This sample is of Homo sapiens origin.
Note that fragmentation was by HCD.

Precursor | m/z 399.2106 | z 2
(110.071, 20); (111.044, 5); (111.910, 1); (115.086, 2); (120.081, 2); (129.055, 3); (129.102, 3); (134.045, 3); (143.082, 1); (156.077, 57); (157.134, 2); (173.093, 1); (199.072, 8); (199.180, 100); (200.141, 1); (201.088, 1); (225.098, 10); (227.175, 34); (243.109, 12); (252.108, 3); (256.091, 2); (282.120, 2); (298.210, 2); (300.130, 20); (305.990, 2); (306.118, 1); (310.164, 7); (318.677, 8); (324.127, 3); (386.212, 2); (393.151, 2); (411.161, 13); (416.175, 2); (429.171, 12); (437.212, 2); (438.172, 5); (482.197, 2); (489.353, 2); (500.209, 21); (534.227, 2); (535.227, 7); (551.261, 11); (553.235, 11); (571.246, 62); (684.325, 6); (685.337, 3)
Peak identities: 156.077 is y1 +H; 243.109 is y2 +S; 300.130 is y3 +G; 429.171 is y4 +E; 500.209 is y5 +A; 571.246 is y6 +A; 684.325 is y7 +L; 227.175 is b2 +LL; 298.210 is b3 +A; 225.098 is y2-18; 282.120 is y3-18; 411.161 is y4-18; 482.197 is y5-18; 553.235 is y6-18; 199.180 is a2; 115.086 is AA-28 internal; 143.082 is AA internal; 173.093 is AE-28 internal; 201.088 is AE internal; 110.071 is imm. H
Proposed sequence: LLAAEGSH (prob. 0.99)
Elemental formula: C34H56N10O12 | Theoretical neutral mass: 796.4079 Da | Precursor mass error: -1.6 ppm | Explained intensity: 81% | Species: Homo sapiens | Order taken from the database: none